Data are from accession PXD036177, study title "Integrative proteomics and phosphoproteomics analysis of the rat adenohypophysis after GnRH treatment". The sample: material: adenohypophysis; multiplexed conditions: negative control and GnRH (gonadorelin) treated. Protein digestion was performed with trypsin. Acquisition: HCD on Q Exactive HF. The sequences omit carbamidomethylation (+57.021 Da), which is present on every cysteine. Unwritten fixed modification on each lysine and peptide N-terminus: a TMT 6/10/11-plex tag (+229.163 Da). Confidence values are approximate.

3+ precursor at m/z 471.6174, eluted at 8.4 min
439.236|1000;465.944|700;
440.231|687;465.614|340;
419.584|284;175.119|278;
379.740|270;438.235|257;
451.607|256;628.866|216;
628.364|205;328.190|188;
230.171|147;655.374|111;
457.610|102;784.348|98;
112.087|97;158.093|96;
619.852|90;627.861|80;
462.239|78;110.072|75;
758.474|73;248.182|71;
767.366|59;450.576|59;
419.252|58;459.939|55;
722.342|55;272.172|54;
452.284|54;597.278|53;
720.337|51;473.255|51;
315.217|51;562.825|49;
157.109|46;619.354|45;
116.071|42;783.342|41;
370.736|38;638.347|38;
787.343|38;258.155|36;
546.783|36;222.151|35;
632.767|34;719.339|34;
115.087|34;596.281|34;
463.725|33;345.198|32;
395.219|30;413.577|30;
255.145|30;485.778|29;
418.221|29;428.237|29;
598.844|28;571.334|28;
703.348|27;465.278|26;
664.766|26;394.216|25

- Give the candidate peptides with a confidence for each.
  GRPDEKPR - 99%

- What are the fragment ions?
  imm R-NH3 = 112.087, y1-H2O = 157.109, y1-NH3 = 158.093, y1 = 175.119, b2++ = 222.151, cleaved tag = 230.171, y2-NH3 = 255.145, y2 = 272.172, y3++ = 315.217, b4++ = 328.190, y4-H2O++ = 370.736, y4++ = 379.740, p-H2O+++ = 465.614, p-NH3+++ = 465.944, y6++ = 485.778, b6-NH3++ = 562.825, b6++ = 571.334, b4-NH3 = 638.347, b4 = 655.374, y4 = 758.474

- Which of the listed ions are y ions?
  y1, y2, y3, y4 and y6.

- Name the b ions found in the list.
  b2, b4 and b6.